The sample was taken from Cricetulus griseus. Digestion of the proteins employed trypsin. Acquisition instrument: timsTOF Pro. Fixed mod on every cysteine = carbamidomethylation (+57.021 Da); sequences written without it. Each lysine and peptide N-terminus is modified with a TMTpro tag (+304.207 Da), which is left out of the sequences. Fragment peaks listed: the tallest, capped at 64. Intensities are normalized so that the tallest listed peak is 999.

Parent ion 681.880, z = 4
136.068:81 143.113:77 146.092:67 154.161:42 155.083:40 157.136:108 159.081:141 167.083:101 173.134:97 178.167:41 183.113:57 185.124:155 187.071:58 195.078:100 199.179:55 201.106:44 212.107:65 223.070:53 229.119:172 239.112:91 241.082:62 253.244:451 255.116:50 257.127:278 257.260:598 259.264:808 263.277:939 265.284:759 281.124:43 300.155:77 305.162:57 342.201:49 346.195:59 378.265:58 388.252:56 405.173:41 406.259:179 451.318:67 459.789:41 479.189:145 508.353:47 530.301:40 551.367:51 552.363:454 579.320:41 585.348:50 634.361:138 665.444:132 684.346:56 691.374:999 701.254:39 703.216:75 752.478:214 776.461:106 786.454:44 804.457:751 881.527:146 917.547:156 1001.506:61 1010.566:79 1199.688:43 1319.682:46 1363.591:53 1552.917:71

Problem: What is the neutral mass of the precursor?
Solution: Neutral mass: 2723.491 Da; formula: (m/z − 1.00728) × 4.

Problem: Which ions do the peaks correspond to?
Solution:
451.318 y1 +K
552.363 y2 +T
665.444 y3 +I
752.478 y4 +S
881.527 y5 +E
1010.566 y6 +E
406.259 b1 +T
634.361 b3 +PM
691.374 b4 +G
804.457 b5 +I
917.547 b6 +I
786.454 b5-18
378.265 a1
776.461 a5
300.155 internal LDA
342.201 internal ILD

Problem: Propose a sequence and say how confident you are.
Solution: {"TPMGIILDALEQQEESITK": "99%"}

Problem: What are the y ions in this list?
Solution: y1, y2, y3, y4, y5 and y6.

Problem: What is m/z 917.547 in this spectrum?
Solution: m/z 917.547, ion b6, the first 6 residues (TPMGII), charge 1+.